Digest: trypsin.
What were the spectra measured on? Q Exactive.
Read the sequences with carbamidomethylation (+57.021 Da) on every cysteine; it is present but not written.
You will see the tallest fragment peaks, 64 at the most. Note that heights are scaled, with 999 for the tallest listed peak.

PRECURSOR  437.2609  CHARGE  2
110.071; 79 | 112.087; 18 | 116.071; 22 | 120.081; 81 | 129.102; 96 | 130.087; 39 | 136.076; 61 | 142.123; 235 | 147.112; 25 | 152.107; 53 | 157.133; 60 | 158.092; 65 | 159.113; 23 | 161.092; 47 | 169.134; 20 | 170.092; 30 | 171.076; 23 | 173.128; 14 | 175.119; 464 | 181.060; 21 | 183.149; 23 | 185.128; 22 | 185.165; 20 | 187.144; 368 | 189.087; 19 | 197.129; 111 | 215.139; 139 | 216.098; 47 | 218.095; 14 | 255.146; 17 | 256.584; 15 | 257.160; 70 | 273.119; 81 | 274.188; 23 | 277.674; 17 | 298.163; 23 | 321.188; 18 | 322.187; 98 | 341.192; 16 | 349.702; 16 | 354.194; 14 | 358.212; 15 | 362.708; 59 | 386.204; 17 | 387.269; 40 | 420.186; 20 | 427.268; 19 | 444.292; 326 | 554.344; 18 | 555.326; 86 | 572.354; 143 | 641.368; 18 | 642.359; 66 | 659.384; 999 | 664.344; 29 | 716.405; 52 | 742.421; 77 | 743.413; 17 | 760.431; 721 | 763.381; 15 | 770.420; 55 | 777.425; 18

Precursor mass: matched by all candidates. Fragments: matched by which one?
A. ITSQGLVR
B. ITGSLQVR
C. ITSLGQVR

Option A.

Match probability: 0.99
Explained peaks: 175.119 (y1), 274.188 (y2), 387.269 (y3), 444.292 (y4), 572.354 (y5), 659.384 (y6), 760.431 (y7), 215.139 (b2), 158.092 (y1-NH3), 257.160 (y2-NH3), 427.268 (y4-NH3), 555.326 (y5-NH3), 641.368 (y6-H2O), 642.359 (y6-NH3), 321.188 (y6-H2O^2), 742.421 (y7-H2O), 197.129 (b2-H2O), 187.144 (a2), 161.092 (internal TS-CO), 171.076 (internal TS-H2O), 189.087 (internal TS), 216.098 (internal SQ), 273.119 (internal SQG), 386.204 (internal SQGL), 112.087 (R-NH3 immonium)